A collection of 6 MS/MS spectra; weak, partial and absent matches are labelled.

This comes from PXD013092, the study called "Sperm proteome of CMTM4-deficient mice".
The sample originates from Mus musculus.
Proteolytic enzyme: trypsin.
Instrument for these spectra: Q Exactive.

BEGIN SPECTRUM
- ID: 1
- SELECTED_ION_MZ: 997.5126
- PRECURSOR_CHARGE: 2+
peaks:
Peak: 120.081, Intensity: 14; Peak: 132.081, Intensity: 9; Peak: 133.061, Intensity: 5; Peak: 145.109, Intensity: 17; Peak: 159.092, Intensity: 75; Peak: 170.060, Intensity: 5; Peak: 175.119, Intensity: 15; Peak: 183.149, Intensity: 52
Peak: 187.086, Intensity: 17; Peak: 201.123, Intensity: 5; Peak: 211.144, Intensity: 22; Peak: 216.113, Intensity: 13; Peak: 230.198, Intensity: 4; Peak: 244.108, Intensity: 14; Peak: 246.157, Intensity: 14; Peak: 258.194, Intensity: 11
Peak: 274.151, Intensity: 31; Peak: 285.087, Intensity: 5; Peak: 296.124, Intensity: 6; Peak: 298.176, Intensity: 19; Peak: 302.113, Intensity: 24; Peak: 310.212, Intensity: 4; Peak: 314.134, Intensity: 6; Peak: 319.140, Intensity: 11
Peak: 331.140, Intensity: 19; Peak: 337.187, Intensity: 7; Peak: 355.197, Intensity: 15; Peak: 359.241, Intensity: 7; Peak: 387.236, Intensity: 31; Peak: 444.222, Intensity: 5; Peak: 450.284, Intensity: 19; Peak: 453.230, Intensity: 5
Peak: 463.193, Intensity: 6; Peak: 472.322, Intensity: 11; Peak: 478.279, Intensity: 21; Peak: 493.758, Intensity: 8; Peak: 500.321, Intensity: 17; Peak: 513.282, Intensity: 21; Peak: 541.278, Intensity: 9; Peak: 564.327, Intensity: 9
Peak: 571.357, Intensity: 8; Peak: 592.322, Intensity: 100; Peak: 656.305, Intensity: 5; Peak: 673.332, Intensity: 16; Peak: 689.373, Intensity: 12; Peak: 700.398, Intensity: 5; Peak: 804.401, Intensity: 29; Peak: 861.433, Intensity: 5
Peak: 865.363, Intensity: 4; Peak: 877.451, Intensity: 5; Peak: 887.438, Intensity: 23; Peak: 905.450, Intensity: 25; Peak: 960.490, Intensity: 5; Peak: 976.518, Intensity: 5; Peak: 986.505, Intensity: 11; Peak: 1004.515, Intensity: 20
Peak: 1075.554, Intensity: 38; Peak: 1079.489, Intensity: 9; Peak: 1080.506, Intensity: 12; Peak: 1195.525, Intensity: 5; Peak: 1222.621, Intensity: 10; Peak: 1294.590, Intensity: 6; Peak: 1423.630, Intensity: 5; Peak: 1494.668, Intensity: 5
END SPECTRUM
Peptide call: (itraq4)-IGYNPDTVAFVPISGWN
Confidence in the match: 0.99
Formula: C91[13C]3H136N21[15N]O26
Calculated monoisotopic mass: 1993.0067 Da
Share of listed intensity explained: 72%
Protein match: Elongation factor 1-alpha 1 (Eef1a1, P10126)
Residues: 181-197
Organism: Mus musculus
Termini: one end was not made by the enzyme
Order not fixed by the main ion series: G2-Y3, P12-I13, S14-G15
Interpreted peaks: 133.06 y1 +N, 319.14 y2 +W, 463.19 y4 +SG, 673.33 y6 +PI, 258.19 b1 +(itraq4)-I, 478.28 b3 +GY, 592.32 b4 +N, 689.37 b5 +P, 804.40 b6 +D, 905.45 b7 +T, 1004.52 b8 +V, 1075.55 b9 +A, 1222.62 b10 +F, 302.11 y2-17, 656.31 y6-17, 887.44 b7-18, 986.51 b8-18, 230.20 a1, 450.28 a3, 564.33 a4, 877.45 a7, 976.52 a8, 183.15 int(PI-28), 201.12 int(TV), 211.14 int(PI), 216.11 int(GW-28), 244.11 int(GW), 296.12 int(PDT-18), 298.18 int(PIS), 310.21 int(VPI), 314.13 int(PDT), 331.14 int(SGW), 355.20 int(PISG), 444.22 int(ISGW), 541.28 int(PISGW), 120.08 Imm-F, 159.09 Imm-W, 145.11 intact tag

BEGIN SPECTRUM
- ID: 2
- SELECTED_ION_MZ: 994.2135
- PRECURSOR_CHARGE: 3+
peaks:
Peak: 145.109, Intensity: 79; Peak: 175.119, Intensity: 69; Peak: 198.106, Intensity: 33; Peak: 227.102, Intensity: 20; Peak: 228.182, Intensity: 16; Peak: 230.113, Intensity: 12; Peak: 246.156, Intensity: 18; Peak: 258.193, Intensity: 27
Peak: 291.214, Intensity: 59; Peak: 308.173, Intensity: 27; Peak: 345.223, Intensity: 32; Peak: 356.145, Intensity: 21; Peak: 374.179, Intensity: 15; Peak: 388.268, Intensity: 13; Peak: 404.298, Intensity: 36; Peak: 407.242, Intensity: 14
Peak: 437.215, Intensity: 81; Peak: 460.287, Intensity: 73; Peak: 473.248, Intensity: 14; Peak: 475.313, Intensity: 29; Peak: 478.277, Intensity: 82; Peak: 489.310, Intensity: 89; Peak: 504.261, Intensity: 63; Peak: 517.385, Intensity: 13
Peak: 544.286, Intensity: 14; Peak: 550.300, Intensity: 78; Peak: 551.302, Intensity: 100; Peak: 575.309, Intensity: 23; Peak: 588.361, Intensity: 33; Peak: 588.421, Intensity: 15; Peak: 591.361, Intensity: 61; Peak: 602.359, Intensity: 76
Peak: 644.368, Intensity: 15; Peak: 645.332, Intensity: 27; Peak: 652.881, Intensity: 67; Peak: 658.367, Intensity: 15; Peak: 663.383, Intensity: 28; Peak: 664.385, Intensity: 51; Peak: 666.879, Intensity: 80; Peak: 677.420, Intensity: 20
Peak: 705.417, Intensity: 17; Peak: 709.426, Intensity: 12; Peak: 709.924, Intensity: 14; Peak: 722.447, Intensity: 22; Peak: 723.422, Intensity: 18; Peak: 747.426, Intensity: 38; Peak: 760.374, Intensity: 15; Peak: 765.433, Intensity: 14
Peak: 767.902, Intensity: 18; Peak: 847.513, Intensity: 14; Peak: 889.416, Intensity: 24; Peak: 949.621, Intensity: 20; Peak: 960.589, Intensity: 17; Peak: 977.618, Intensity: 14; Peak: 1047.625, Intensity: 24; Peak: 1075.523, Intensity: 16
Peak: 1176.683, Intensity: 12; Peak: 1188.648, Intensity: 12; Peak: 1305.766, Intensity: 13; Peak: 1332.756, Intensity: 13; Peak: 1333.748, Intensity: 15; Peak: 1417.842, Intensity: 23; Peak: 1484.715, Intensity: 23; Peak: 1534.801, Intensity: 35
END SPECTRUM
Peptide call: (itraq4)-RYAGLK(itraq4)PEELPTC(cam)ESLK(itraq4)DTIAR as its M+1 isotope
Confidence in the match: 0.99
Formula: C122[13C]9H219N34[15N]3O39S
Calculated monoisotopic mass: 2978.6225 Da
Share of listed intensity explained: 38%
Protein match: Phosphoglycerate mutase 2 (Pgam2, O70250)
Residues: 141-162
Organism: Mus musculus
Order not fixed by the main ion series: R1-L5, P7-E8, P11-C13, T19-I20
Interpreted peaks: 175.12 y1 +R, 246.16 y2 +A, 460.29 y4 +TI, 575.31 y5 +D, 847.51 y6 +K(itraq4), 960.59 y7 +L, 1047.63 y8 +S, 1176.68 y9 +E, 1534.80 y12 +PTC(cam), 767.90 y12(2+), 705.42 b5, 977.62 b6 +K(itraq4), 489.31 b6(2+), 602.36 b8(2+) +PE, 1332.76 b9 +E, 666.88 b9(2+), 723.42 b10(2+) +L, 658.37 b9-17(2+), 677.42 a5, 949.62 a6, 356.15 int(PEE), 145.11 intact tag, 1333.75 b9 isotope

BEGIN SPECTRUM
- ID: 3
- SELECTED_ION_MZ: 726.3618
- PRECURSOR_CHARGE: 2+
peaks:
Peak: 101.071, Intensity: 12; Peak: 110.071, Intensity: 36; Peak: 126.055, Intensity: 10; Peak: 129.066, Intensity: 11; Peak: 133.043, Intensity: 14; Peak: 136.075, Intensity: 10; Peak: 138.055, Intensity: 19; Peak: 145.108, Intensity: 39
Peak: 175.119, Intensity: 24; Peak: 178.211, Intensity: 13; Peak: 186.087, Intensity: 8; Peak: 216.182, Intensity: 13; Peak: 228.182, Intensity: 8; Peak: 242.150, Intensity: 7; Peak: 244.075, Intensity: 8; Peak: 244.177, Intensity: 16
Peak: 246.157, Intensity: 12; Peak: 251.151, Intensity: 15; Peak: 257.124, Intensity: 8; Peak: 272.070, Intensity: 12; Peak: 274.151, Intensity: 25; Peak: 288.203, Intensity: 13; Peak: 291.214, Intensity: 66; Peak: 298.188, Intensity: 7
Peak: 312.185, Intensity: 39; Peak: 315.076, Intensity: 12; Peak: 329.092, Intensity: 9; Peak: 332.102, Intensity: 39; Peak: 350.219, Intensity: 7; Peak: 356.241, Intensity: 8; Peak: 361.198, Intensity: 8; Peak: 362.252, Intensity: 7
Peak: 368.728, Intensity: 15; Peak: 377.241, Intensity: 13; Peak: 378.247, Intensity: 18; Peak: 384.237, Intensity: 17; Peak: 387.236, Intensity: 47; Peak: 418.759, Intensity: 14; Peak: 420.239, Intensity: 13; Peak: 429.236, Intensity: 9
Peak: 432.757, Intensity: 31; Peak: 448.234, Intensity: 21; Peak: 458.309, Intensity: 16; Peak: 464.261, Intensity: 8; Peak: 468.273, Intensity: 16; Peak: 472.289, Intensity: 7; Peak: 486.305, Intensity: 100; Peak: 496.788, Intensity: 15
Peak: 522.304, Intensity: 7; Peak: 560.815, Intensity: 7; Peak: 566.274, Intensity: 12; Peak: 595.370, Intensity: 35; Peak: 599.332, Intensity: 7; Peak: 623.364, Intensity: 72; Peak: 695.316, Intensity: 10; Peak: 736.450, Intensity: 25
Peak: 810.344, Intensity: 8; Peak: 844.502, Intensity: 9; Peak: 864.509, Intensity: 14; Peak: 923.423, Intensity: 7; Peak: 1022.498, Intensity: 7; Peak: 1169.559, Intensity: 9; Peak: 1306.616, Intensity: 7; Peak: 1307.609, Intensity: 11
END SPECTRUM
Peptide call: (itraq4)-HFVLDEC(cam)DK(itraq4) as its M+1 isotope
Confidence in the match: 0.90
Formula: C58[13C]6H99N15[15N]2O19S
Calculated monoisotopic mass: 1449.7166 Da
Share of listed intensity explained: 19%
Protein match: ATP-dependent RNA helicase DDX39A (Ddx39a, Q8VDW0)
Residues: 191-199
Organism: Mus musculus
Order not fixed by the main ion series: C7-D8
Interpreted peaks: 291.21 y1 +K(itraq4), 566.27 y3 +C(cam)D, 695.32 y4 +E, 810.34 y5 +D, 923.42 y6 +L, 1022.50 y7 +V, 1169.56 y8 +F, 429.24 b2 +(itraq4)-HF, 110.07 Imm-H, 133.04 Imm-C(cam), 145.11 intact tag

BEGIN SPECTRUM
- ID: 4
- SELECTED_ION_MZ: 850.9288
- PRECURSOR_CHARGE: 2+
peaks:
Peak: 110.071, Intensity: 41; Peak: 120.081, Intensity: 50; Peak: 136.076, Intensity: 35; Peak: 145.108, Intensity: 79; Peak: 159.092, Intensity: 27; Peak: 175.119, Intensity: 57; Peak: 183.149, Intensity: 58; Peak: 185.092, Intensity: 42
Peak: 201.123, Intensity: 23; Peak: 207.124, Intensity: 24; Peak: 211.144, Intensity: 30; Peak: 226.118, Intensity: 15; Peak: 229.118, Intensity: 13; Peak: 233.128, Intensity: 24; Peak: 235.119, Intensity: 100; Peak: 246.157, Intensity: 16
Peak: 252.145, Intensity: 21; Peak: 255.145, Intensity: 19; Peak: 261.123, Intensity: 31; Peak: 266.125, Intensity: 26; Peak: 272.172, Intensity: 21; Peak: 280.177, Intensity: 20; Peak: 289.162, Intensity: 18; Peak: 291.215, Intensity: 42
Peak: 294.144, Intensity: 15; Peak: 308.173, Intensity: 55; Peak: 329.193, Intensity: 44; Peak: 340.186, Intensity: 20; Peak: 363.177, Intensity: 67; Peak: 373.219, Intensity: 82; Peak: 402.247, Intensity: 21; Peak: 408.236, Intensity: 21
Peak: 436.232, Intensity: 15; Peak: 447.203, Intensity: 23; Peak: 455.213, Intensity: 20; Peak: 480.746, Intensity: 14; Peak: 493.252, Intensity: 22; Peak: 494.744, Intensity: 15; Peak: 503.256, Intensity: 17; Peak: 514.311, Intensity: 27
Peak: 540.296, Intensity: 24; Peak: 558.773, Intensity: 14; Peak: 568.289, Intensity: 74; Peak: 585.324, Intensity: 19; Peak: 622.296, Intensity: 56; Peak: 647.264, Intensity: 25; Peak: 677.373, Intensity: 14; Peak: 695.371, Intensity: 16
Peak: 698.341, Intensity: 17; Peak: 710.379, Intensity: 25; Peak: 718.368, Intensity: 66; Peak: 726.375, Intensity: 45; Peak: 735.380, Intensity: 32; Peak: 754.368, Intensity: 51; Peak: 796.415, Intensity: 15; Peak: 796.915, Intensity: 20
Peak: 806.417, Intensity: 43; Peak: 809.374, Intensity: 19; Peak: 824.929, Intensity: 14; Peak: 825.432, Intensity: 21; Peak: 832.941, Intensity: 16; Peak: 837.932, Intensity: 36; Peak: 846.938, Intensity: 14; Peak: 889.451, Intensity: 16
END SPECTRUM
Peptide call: (itraq4)-GSFGELALMYN(deam)TPR
Confidence in the match: 0.75
Alternative assignments: (itraq4)-GSFGELALMYNTPR as its M+1 isotope (prob. 0.20)
Deamidation and a 13C precursor both add about 1 Da.
Interpreted peaks (top candidate): 175.12 y1 +R, 272.17 y2 +P, 373.22 y3 +T, 289.16 b2 +(itraq4)-GS, 436.23 b3 +F, 493.25 b4 +G, 622.30 b5 +E, 735.38 b6 +L, 806.42 b7 +A, 255.15 y2-17, 698.34 y12-17(2+), 408.24 a3, 120.08 Imm-F, 136.08 Imm-Y, 145.11 intact tag

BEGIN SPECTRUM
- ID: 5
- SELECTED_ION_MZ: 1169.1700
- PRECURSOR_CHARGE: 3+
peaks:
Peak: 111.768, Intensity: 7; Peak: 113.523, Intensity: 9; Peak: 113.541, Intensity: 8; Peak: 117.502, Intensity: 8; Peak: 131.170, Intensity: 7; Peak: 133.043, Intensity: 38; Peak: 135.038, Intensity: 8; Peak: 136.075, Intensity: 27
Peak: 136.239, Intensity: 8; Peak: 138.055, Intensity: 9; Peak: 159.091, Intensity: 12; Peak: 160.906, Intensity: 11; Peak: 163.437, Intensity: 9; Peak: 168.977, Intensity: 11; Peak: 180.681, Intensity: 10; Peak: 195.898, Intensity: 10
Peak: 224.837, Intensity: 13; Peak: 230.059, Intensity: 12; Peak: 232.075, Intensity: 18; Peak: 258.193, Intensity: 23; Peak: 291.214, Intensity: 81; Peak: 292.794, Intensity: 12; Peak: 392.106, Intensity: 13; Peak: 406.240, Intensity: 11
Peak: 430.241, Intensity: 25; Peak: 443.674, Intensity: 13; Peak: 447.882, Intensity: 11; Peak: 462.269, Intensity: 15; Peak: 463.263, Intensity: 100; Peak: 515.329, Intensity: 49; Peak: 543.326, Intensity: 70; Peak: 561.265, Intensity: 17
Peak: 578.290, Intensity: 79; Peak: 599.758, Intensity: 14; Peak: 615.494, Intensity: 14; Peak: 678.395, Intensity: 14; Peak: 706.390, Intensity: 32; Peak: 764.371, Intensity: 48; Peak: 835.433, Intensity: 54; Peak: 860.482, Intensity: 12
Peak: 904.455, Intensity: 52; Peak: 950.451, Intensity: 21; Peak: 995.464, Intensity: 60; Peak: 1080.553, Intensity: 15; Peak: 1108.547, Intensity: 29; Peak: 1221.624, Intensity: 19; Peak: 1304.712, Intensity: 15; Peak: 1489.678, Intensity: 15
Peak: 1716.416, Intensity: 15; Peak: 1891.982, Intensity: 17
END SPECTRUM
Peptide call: (itraq4)-LDGLYEC(cam)ILC(cam)AC(cam)C(cam)STSC(cam)PSYWWN(deam)GDK(itraq4) as its M+1 isotope
Confidence in the match: 0.90
Formula: C145[13C]6H222N36[15N]2O48S5
Calculated monoisotopic mass: 3503.4844 Da
Share of listed intensity explained: 71%
Protein match: Succinate dehydrogenase [ubiquinone] iron-sulfur subunit, mitochondrial (Sdhb, Q9CQA3)
Residues: 182-207
Organism: Mus musculus
Order not fixed by the main ion series: D2-G3, C10-Y20
Interpreted peaks: 291.21 y1 +K(itraq4), 406.24 y2 +D, 463.26 y3 +G, 578.29 y4 +N(deam), 764.37 y5 +W, 950.45 y6 +W, 258.19 b1 +(itraq4)-L, 430.24 b3 +DG, 543.33 b4 +L, 706.39 b5 +Y, 835.43 b6 +E, 995.46 b7 +C(cam), 1108.55 b8 +I, 1221.62 b9 +L, 561.27 y4-17, 515.33 a4, 678.40 a5, 1080.55 a8, 232.08 int(C(cam)A), 392.11 int(C(cam)AC(cam)), 133.04 Imm-C(cam), 136.08 Imm-Y, 159.09 Imm-W

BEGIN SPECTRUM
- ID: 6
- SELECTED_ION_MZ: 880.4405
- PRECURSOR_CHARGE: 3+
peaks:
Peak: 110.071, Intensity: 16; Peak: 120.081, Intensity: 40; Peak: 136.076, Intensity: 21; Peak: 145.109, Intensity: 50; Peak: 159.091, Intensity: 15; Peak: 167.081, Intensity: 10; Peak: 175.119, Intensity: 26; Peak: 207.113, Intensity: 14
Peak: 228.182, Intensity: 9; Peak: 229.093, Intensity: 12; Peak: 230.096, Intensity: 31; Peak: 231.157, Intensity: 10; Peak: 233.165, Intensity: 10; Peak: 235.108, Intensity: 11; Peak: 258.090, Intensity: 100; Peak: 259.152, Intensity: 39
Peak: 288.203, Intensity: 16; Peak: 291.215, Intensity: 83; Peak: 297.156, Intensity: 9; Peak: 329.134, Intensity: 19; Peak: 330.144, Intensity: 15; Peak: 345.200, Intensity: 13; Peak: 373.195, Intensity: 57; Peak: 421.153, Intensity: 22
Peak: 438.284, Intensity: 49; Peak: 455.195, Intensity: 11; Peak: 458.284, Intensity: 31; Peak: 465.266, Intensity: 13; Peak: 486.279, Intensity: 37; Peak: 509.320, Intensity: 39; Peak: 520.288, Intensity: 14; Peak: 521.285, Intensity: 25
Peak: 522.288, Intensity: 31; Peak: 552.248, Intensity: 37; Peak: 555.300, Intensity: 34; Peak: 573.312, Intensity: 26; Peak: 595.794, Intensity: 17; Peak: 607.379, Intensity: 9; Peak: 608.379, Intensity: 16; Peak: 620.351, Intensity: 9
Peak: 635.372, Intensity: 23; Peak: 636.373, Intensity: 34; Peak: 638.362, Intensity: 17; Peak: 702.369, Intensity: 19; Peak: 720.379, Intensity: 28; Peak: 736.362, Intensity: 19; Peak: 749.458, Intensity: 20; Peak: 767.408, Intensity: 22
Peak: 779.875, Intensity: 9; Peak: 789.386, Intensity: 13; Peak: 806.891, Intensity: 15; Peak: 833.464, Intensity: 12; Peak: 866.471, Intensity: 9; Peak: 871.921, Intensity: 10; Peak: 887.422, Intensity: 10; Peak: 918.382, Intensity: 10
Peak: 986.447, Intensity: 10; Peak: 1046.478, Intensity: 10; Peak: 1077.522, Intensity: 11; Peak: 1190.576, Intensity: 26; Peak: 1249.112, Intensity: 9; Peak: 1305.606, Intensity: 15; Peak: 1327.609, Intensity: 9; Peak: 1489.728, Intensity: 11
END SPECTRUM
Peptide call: no confident match